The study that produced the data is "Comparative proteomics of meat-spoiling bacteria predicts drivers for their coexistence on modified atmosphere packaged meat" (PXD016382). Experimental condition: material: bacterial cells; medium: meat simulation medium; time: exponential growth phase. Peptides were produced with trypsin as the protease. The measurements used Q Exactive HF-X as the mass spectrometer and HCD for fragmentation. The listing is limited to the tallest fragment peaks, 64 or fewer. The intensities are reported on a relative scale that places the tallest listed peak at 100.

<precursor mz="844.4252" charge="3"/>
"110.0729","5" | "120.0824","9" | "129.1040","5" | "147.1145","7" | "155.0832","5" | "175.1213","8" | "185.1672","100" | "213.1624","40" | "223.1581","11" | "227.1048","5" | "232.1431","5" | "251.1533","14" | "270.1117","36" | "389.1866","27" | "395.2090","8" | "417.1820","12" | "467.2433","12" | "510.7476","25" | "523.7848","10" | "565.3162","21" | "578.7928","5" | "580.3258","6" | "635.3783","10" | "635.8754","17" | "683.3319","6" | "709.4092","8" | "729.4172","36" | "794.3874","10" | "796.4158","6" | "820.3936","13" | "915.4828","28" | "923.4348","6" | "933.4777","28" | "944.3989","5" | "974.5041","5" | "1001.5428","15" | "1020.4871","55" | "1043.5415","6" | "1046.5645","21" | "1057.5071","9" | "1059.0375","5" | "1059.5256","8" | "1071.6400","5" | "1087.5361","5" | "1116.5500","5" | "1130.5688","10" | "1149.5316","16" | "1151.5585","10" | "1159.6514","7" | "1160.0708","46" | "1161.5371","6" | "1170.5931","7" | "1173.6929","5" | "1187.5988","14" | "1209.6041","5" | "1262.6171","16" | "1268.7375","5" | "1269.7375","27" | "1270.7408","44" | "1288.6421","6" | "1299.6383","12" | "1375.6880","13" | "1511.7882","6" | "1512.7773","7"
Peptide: LVSDEQLFSHILEPENDGIYGR, 90%
Modified residues: none | Theoretical neutral mass: 2530.2340 Da | Mass error: +7.8 ppm | Cleavages seen: 14 of 21 | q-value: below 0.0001
Annotation: 175.1213 (y1), 232.1431 (y2), 395.2090 (y3), 565.3162 (y5), 794.3874 (y7), 923.4348 (y8), 1020.4871 (y9), 510.7476 (y9++), 1149.5316 (y10), 1262.6171 (y11), 1059.0375 (y18++), 1116.5500 (y19++), 1160.0708 (y20++), 1209.6041 (y21++), 213.1624 (b2), 578.7928 (b10++), 1511.7882 (b13), 389.1866 (y7-NH3++), 1151.5585 (y20-NH3++), 796.4158 (b14-NH3++), 185.1672 (a2), 223.1581 (internal HI-CO), 227.1048 (internal EP), 251.1533 (internal HI), 110.0729 (imm. H), 120.0824 (imm. F)